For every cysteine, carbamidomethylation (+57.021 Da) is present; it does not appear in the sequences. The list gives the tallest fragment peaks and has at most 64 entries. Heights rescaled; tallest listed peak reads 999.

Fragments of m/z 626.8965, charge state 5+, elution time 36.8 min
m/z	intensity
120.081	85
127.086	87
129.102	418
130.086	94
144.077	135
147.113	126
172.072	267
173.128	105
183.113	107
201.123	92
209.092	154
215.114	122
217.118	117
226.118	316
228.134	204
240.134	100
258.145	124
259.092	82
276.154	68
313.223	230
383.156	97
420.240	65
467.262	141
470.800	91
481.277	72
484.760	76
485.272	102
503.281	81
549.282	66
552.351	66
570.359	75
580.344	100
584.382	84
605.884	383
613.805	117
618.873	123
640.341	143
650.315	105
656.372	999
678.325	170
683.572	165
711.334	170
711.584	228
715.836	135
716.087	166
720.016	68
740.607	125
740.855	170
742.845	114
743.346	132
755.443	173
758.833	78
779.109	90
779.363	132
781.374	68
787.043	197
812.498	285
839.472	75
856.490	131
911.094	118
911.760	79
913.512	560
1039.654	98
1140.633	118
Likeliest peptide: [Carbamyl]-QVEDEKNSFREQLEEEEEAKHNLEK - very strong
Modifications: carbamylation on the N-terminus | Formula: C130H204N38O52 | Monoisotopic mass: 3129.4487 Da | Precursor mass error: -0.8 ppm | Explained intensity: 31%
Peak identities: {"y1-H2O+": 129.102, "b1+": 172.072, "y19+++": 787.043, "y11++": 678.325, "y5+": 640.341, "a1+": 144.077, "y12++ isotope": 743.346, "y1+": 147.113, "y2-H2O+": 258.145, "y22+++": 911.094, "y10++": 613.805, "y12++": 742.845, "y4-H2O+": 485.272, "b3-NH3+": 383.156, "y1-NH3+": 130.086, "Imm-F": 120.081, "y4+": 503.281, "b12-NH3++": 758.833, "y8++": 484.760, "y7+": 839.472, "y17+++": 720.016, "y2+": 276.154, "y9++": 549.282, "y7++": 420.240}

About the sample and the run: Taxon: Homo sapiens. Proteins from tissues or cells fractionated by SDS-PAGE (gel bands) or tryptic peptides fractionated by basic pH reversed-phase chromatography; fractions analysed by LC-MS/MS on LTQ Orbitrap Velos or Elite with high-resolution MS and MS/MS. Conditions of this sample: clinical group: histologically normal; time: adult; material: natural killer cells; extract: basic reversed-phase peptide fractionation; method: basic reversed-phase fractionation, LTQ Orbitrap Elite; fraction: 03. Enzyme: trypsin. Fragmentation method: HCD.